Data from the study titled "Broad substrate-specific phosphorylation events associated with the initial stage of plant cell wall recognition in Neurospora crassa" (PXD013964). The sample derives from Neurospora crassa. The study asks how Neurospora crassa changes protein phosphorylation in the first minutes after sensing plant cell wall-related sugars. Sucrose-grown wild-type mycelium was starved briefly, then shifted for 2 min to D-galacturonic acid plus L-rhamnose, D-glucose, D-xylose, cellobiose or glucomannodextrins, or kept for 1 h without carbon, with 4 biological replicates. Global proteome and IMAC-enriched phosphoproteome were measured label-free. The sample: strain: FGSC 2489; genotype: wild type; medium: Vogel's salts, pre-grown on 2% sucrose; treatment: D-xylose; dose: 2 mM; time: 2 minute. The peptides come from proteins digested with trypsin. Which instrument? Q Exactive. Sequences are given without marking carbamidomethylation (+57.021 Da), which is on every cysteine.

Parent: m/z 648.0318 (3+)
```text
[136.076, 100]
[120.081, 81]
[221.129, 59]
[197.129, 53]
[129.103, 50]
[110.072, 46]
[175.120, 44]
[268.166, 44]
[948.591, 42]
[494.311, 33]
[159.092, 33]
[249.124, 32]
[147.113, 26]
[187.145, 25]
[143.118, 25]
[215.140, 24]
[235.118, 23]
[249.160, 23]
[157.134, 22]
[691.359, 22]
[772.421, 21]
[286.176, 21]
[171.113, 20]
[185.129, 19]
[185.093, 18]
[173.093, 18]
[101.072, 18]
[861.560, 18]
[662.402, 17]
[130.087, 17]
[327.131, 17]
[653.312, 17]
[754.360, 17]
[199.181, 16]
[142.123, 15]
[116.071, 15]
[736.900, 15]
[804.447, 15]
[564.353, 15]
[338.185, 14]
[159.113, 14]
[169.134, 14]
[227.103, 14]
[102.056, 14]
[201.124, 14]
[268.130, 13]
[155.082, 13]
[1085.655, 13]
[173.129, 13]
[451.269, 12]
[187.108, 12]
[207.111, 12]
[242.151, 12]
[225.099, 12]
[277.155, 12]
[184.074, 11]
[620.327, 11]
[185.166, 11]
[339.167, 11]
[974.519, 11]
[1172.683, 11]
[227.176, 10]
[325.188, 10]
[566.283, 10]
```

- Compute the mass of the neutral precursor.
  First m/z − 1.00728, then × 3: 1941.074 Da.

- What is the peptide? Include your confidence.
  ITALAGGGESHSALILLYR - 0.99

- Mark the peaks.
  m/z 136.076: Imm-Y
m/z 197.129: b2-H2O
m/z 110.072: Imm-H
m/z 175.120: y1
m/z 268.166: b3-H2O
m/z 948.591: y8
m/z 187.145: a2
m/z 215.140: b2
m/z 772.421: y15++
m/z 286.176: b3
m/z 861.560: y7
m/z 736.900: y14++
m/z 564.353: y4
m/z 338.185: y2
m/z 102.056: Imm-E
m/z 1085.655: y9
m/z 451.269: y3
m/z 242.151: int. LAG
m/z 1172.683: y10

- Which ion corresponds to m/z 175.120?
  Ion y1 is the peak at m/z 175.120: the last residue (R), charge 1+.

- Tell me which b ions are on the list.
  b2 and b3.

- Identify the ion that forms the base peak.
  m/z 136.076 is labelled Imm-Y, which refers to the immonium ion of tyrosine.